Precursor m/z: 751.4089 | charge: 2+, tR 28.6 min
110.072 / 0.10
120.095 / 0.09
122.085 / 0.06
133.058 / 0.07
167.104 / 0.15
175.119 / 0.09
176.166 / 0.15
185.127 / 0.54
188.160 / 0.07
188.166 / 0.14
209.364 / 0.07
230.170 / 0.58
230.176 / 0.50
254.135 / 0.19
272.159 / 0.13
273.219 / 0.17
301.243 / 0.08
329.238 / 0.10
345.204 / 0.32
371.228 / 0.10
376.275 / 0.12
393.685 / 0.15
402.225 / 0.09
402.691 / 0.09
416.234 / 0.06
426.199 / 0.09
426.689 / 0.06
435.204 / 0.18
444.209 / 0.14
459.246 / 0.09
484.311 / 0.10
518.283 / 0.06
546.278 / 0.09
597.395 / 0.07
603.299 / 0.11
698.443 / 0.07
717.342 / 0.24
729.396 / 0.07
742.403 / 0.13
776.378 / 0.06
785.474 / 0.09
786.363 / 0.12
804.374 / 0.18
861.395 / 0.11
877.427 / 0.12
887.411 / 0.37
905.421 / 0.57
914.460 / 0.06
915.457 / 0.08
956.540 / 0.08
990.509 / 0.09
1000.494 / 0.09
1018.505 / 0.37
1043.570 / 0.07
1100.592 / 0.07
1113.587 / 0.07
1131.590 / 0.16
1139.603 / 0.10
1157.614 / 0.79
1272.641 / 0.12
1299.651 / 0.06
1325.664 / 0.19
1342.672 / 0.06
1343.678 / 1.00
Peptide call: [TMT6plex]-VHC[Carbamidomethyl]EELEK[TMT6plex] [very likely, 85%]; alternatively anything else [long shot, 15%]
Chemical formula: C59[13C]8H110N14[15N]2O20S; Calculated mass: 1500.8012 Da; Error: +1.4 ppm; Matched intensity: 14%; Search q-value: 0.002; Taxon: Homo sapiens
Peak labels: immonium H at 110.072 | whole tag at 230.170 | a1 at 301.243 | b1 at 329.238 | y1 at 376.275 | prec-18^2 at 742.403 | y6-18 at 1018.505

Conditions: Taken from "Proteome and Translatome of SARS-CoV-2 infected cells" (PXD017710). organism=Homo sapiens. Sample conditions: run type: fraction series; material: cells; fraction: 2. Peptides were generated by digestion with trypsin. MS2 spectra: HCD, acquired on Q Exactive HF.